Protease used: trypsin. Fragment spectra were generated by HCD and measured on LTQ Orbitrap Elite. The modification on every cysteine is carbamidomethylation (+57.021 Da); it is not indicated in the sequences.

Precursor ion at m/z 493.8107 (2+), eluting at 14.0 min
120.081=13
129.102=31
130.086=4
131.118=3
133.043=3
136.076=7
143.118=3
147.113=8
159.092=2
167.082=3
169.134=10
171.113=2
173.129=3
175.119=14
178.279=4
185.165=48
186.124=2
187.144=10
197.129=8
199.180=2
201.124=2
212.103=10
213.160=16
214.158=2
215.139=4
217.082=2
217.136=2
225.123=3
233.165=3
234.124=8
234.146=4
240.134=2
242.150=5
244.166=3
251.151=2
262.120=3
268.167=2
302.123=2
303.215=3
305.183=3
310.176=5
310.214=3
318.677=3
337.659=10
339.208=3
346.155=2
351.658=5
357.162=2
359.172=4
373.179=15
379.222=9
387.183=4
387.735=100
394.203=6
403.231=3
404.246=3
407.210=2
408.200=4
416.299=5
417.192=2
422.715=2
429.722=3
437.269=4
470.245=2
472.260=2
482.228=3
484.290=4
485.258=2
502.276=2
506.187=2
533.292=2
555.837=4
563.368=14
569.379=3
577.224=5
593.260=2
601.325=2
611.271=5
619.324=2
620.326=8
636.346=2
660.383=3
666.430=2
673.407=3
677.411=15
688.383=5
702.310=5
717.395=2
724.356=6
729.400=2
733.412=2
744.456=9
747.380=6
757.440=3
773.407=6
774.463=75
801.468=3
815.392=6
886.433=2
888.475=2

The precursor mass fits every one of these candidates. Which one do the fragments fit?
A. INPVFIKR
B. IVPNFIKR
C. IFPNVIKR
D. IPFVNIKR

Candidate B, IVPNFIKR.

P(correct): 0.99
Peaks accounted for:
175.119,y1
303.215,y2
416.299,y3
563.368,y4
677.411,y5
339.208,y5++
774.463,y6
387.735,y6++
437.269,y7++
213.160,b2
310.214,b3
660.383,y5-NH3
757.440,y6-NH3
379.222,y6-NH3++
185.165,a2
169.134,int. VP-CO
197.129,int. VP
212.103,int. PN
234.124,int. NF-CO
262.120,int. NF
359.172,int. PNF
472.260,int. PNFI
120.081,immonium F